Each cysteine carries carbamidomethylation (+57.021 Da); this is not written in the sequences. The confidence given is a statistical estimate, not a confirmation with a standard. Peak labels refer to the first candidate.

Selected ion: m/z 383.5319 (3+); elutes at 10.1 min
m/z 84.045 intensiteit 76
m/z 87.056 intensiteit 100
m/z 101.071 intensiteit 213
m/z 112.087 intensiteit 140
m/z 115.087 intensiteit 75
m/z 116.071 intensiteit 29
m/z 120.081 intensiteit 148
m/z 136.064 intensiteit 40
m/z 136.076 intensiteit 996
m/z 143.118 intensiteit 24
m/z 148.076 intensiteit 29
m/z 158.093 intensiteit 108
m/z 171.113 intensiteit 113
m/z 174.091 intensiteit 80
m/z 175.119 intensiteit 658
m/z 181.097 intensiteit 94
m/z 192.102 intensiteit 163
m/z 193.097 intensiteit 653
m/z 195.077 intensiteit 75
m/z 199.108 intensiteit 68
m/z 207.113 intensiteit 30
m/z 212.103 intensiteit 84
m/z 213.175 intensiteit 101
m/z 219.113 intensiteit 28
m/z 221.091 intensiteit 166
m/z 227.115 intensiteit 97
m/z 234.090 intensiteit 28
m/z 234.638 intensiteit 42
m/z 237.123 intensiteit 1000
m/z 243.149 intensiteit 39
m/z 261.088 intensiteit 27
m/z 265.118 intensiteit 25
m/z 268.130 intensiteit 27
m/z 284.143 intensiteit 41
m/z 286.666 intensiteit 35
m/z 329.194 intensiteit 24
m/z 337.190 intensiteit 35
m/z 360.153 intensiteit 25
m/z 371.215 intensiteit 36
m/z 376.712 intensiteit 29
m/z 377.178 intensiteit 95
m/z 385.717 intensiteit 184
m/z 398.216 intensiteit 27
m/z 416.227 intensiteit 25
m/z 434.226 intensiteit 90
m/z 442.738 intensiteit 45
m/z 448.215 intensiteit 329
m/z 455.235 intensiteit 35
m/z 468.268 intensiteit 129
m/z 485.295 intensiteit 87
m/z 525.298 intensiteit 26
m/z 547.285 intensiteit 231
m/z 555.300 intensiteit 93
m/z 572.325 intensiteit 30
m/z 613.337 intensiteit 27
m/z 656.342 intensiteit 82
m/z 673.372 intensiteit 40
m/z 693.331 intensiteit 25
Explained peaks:
- y1+ +R, 175.119
- y4+ +PGR, 485.295
- y4++, 243.149
- y5+ +S, 572.325
- y5++, 286.666
- y6+ +T, 673.372
- y6++, 337.190
- y7++ +P, 385.717
- y8++ +N, 442.738
- b2+ +TY, 265.118
- y1-NH3+, 158.093
- y3-NH3+, 371.215
- y4-NH3+, 468.268
- y4-NH3++, 234.638
- y5-NH3+, 555.300
- y6-NH3+, 656.342
- y7-H2O++, 376.712
- y8-NH3++, 434.226
- a2+, 237.123
- int PT-CO, 171.113
- int PT-H2O, 181.097
- int PT, 199.108
- int NP, 212.103
- int SPGR, 398.216
- imm(N), 87.056
- imm(R-NH3), 112.087
- imm(Y), 136.076
Interpretation: TYNPTSPGRR
Conf.: very high
Mods: none | Monoisotopic mass: 1147.5734 Da | Intensity explained: 60% | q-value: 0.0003

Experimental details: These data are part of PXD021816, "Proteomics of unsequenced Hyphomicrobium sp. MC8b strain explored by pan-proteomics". The material is from Hyphomicrobium sp. MC8b. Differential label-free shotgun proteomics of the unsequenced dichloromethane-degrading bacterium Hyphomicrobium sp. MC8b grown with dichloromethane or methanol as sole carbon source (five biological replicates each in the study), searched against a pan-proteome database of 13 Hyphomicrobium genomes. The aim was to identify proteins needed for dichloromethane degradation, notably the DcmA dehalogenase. Sample details: strain: MC8b; material: cells; medium: mineral minimal medium; time: exponential phase; genome: PRJEB40967. Protein cleavage by trypsin. These spectra were measured on Q Exactive HF.